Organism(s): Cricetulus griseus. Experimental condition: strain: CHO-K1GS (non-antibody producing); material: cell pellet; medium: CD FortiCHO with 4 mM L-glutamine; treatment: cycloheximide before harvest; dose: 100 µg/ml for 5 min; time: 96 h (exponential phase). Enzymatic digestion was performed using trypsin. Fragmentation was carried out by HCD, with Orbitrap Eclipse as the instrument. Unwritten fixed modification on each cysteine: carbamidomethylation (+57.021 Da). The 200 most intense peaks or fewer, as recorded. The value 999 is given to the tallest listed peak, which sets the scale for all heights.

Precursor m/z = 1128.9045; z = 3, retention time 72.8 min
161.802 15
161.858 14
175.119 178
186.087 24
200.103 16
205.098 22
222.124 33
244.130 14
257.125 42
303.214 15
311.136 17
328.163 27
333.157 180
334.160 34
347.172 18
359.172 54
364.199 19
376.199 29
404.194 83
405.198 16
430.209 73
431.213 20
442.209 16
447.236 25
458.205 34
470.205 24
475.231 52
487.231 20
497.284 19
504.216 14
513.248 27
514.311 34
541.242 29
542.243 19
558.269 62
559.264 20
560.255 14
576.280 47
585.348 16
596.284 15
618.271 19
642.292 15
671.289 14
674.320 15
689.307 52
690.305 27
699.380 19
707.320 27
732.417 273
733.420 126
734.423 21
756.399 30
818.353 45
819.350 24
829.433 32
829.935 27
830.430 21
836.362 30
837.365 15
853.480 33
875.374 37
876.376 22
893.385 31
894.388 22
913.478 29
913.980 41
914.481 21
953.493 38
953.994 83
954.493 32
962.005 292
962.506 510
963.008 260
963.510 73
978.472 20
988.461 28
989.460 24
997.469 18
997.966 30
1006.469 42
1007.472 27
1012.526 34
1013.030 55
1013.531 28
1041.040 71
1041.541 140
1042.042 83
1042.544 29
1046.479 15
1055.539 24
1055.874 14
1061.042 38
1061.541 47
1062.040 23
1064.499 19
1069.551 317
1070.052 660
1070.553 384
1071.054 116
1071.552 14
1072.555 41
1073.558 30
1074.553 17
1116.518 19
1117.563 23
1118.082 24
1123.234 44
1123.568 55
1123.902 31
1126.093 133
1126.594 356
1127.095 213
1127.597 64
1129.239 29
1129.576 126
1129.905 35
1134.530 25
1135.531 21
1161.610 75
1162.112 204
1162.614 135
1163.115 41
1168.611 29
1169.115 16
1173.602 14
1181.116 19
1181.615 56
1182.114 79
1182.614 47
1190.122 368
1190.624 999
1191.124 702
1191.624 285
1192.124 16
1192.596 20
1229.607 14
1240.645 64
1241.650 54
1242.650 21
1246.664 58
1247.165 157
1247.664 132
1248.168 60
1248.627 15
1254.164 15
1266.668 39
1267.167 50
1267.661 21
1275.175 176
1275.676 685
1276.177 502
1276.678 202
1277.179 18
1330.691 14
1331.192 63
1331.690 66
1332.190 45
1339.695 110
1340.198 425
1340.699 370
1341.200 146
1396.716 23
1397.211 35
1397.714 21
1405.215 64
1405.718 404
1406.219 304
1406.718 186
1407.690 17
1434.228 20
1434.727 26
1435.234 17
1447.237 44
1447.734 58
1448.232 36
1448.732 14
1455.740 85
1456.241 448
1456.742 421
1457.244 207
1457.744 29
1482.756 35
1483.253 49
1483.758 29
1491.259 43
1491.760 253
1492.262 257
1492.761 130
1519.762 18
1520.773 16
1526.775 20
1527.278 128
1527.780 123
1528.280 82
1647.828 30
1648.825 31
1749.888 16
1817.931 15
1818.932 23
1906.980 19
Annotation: y1 +R = 175.119, y2 +K = 303.214, y4 +PN = 514.311, y5 +A = 585.348, y6 +F = 732.417, y10 = 1072.555, y12 +PA = 1240.645, y15^2 +FNR = 829.433, y17^2 +PA = 913.478, y18^2 +P = 962.005, y19^2 +T = 1012.526, y20^2 +G = 1041.040, y21^2 +G = 1069.551, y22^2 +I = 1126.093, y23^2 +A = 1161.610, y24^2 +G = 1190.122, y25^2 +I = 1246.664, y26^2 +G = 1275.175, y27^2 +E = 1339.695, y28^2 +M = 1405.215, y29^2 +T = 1455.740, y30^2 +A = 1491.259, y31^2 +A = 1526.775, b2 +FG = 205.098, b3 +Q = 333.157, b4 +A = 404.194, b5 +A = 475.231, b6 +T = 576.280, b7 +M = 707.320, b8 +E = 836.362, b9 +G = 893.385, b10 +I = 1006.469, b12 +GA = 1134.530, y4-NH3 = 497.284, y18-NH3^2 = 953.493, y21-NH3^2 = 1061.042, y24-H2O^2 = 1181.116, y24-NH3^2 = 1181.615, y26-NH3^2 = 1266.668, y27-H2O^2 = 1330.691, y27-NH3^2 = 1331.192, y28-NH3^2 = 1396.716, y29-NH3^2 = 1447.237, y30-NH3^2 = 1482.756, b5-NH3 = 458.205, b6-H2O = 558.269, b7-H2O = 689.307, b8-H2O = 818.353, b9-H2O = 875.374, b10-H2O = 988.461, b12-H2O = 1116.518, b13-H2O = 1229.607, a4 = 376.199, a5 = 447.236, a10 = 978.472, precursor-NH3^3 = 1123.234, internal AAT = 244.130, internal GQA = 257.125, internal GQAA = 328.163, internal PAFN = 430.209, b3 isotope = 334.160, b4 isotope = 405.198, internal PAFN isotope = 431.213, b7-H2O isotope = 690.305, y6 isotope = 733.420, y6 2nd isotope = 734.423, b8-H2O isotope = 819.350, y15^2 isotope = 829.935, y15^2 2nd isotope = 830.430, b8 isotope = 837.365, b9-H2O isotope = 876.376, b9 isotope = 894.388, y17^2 isotope = 913.980, y17^2 2nd isotope = 914.481, y18-NH3^2 isotope = 953.994, y18-NH3^2 2nd isotope = 954.493, y18^2 isotope = 962.506, y18^2 2nd isotope = 963.008, y18^2 3rd isotope = 963.510, b10-H2O isotope = 989.460, b10 isotope = 1007.472, y19^2 isotope = 1013.030, y19^2 2nd isotope = 1013.531, y20^2 isotope = 1041.541, y20^2 2nd isotope = 1042.042, y20^2 3rd isotope = 1042.544, y21-NH3^2 isotope = 1061.541, y21-NH3^2 2nd isotope = 1062.040, y21^2 isotope = 1070.052, y21^2 2nd isotope = 1070.553, y21^2 3rd isotope = 1071.054, y10 isotope = 1073.558, y10 2nd isotope = 1074.553, precursor-NH3^3 isotope = 1123.568, precursor-NH3^3 2nd isotope = 1123.902, b12 isotope = 1135.531, y24-NH3^2 isotope = 1182.114, y24-NH3^2 2nd isotope = 1182.614, y24^2 isotope = 1190.624, y24^2 2nd isotope = 1191.124, y24^2 3rd isotope = 1191.624, y12 isotope = 1241.650, y12 2nd isotope = 1242.650, y25^2 isotope = 1247.165, y25^2 2nd isotope = 1247.664, y25^2 3rd isotope = 1248.168, y26-NH3^2 isotope = 1267.167, y26-NH3^2 2nd isotope = 1267.661, y27-NH3^2 isotope = 1331.690, y27-NH3^2 2nd isotope = 1332.190, y28-NH3^2 isotope = 1397.211, y28-NH3^2 2nd isotope = 1397.714, y29-NH3^2 isotope = 1447.734, y29-NH3^2 2nd isotope = 1448.232, y29-NH3^2 3rd isotope = 1448.732, y30-NH3^2 isotope = 1483.253, y30-NH3^2 2nd isotope = 1483.758
Best match: FGQAATMEGIGAIGGTPPAFNRPAPGADFAPNKR
Posterior probability: 99%
Elemental formula: C150H230N44O44S; Monoisotopic mass: 3383.6833 Da; Precursor error: +2.5 ppm; Protein: Non-POU domain-containing octamer-binding protein (Nono, A0A8C2L8F1); Measured neutral mass: 3383.692 Da; Order taken from the database: F1-G2, P18-A19, F20-R22, P23-A24, P25-D28, P31-N32